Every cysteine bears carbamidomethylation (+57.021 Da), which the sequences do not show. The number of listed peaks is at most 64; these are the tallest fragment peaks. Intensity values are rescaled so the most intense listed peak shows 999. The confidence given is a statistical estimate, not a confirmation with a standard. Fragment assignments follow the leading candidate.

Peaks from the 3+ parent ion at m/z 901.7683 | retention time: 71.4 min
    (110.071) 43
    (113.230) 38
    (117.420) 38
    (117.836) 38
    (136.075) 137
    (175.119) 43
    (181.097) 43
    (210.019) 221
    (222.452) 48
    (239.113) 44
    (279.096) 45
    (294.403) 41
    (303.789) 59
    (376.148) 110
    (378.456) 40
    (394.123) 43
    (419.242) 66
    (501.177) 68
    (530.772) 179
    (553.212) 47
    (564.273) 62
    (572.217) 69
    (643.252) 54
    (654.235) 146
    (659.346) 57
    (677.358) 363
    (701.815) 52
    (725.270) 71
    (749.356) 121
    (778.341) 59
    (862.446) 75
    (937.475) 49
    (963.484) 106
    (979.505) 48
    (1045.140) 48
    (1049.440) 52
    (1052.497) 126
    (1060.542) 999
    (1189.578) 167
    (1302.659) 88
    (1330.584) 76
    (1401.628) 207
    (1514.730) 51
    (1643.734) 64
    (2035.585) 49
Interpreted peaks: y1 = 175.119, y3 = 419.242, y6 = 749.356, y7 = 862.446, y8 = 963.484, y9 = 1060.542, y9^2+ = 530.772, y10 = 1189.578, y11 = 1302.659, b2 = 239.113, b5 = 564.273, b6 = 677.358, b8 = 937.475, b9 = 1052.497, b11 = 1330.584, b12 = 1401.628, b13 = 1514.730, b14 = 1643.734, b6-H2O = 659.346, internal YD = 279.096, internal PYD = 376.148, internal DYD = 394.123, internal PYDYD = 654.235, internal PYDYDA = 725.270, Imm-H = 110.071, Imm-Y = 136.075
Potential peptides:
* HTLPDLPYDYDALEPTINTDIMR | 99%
Modifications: none
Molecular formula: C120H183N29O40S
Share of listed intensity explained: 76%
Bonds covered: 14 of 22
Protein: Superoxide dismutase (LOC116292528, A0A6P8HSS1)
Location: 28-50
Precursor neutral mass: 2702.283 Da
Order not shown by the fragments: H1-T2, L3-D5, P7-Y8, Y10-D11, N18-D20, I21-M22

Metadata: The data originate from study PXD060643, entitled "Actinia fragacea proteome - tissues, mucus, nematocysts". Sample species: Actinia fragacea. Conditions of this sample: extract: SDT buffer protein extract, trypsin digest. Cleavage enzyme: trypsin. MS instrument: Q Exactive HF | fragmentation: HCD.